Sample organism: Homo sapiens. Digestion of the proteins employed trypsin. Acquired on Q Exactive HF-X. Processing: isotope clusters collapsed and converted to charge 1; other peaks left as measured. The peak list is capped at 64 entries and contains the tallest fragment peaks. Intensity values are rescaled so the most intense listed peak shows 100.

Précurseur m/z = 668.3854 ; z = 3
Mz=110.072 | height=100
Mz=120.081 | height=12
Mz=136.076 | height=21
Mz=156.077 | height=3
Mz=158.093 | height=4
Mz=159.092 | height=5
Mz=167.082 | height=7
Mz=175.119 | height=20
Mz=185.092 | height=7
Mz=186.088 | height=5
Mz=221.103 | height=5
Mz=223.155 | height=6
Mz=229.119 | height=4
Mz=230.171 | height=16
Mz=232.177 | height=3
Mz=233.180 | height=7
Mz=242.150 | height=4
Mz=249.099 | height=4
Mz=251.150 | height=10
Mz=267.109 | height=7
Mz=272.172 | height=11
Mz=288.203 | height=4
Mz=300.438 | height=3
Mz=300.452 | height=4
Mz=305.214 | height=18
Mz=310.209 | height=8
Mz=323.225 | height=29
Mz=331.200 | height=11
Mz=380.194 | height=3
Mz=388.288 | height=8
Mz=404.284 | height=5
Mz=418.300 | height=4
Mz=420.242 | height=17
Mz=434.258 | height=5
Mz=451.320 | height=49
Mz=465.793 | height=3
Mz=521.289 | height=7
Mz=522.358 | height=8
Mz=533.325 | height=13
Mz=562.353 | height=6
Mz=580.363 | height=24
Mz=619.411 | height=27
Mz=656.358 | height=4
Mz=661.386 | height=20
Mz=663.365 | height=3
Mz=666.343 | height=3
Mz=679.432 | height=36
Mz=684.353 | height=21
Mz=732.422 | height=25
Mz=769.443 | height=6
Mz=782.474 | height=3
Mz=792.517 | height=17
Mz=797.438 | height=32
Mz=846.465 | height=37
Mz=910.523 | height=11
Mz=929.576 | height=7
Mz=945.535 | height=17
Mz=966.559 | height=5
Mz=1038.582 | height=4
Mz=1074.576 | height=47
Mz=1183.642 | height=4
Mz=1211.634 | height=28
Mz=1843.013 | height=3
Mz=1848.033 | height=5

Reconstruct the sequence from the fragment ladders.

Given a precursor m/z of 668.3854 and a charge of 3+, the neutral mass equals 2002.134 Da.

y fragments, read from the C-terminus, starting with one water and one proton (19.018):
y1 451.320: +432.302 = K(+304.21)
y2 580.363: +129.043 = tentatively E
y3 679.432: +99.069 = V
y4 792.517: +113.085 = L/I
y5 929.576: +137.059 = H
Mass difference, last y ion to MH+: 1073.57 = an unassigned stretch

Beginning at a proton (1.007), read the b ions from the N-terminus:
b1 420.242: +419.235 = D with the terminal +304.21
b2 533.325: +113.083 = L/I
b3 661.386: +128.061 = Q
b4 732.422: +71.036 = A
b5 846.465: +114.043 = N
b6 945.535: +99.070 = V
b7 1074.576: +129.041 = E
b8 1211.634: +137.058 = H

So far the sequence reads [TMTpro]-DLQANVEHLV{129.043}K[TMTpro], with masses in place of the unread parts. Mass does not tell L from I, so L stands for either.

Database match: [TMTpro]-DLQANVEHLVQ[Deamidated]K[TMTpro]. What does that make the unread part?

Gap 129.043 -> Q[Deamidated] (129.043)
Whole peptide: calculated 2002.134 Da, measured 2002.134.

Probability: 99%
What each peak is: 110.072 immonium H | 158.093 internal-AN-CO | 186.088 internal-AN | 223.155 internal-HL-CO | 229.119 internal-VE | 242.150 internal-LQ | 249.099 internal-EH-H2O | 251.150 internal-HL | 267.109 internal-EH | 305.214 cleaved tag | 380.194 internal-EHL | 420.242 b1 | 451.320 y1 | 533.325 b2 | 562.353 y2-H2O | 580.363 y2 | 661.386 b3 | 679.432 y3 | 732.422 b4 | 792.517 y4 | 846.465 b5 | 929.576 y5 | 945.535 b6 | 1074.576 b7 | 1183.642 a8 | 1211.634 b8